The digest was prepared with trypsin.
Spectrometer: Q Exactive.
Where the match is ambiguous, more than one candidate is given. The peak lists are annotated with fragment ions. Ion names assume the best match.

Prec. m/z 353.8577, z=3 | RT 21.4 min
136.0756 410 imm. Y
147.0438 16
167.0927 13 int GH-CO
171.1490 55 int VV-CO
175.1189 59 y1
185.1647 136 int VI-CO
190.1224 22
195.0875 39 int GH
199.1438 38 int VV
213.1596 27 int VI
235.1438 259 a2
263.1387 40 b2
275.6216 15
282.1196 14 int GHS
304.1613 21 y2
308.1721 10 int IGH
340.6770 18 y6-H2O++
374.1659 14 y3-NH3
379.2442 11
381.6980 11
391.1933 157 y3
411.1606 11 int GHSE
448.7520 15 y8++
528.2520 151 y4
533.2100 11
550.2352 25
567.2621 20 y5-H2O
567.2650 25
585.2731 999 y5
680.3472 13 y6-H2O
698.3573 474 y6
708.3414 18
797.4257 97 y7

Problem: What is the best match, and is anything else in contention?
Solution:
#1 YVVIGHSER, very strong

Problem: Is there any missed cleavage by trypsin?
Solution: Zero missed sites.

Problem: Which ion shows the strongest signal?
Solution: For m/z 585.2731, the assignment is y5: the last 5 residues (GHSER), charge 1+.

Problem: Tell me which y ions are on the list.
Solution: y1, y2, y3, y4, y5, y6, y7 and y8.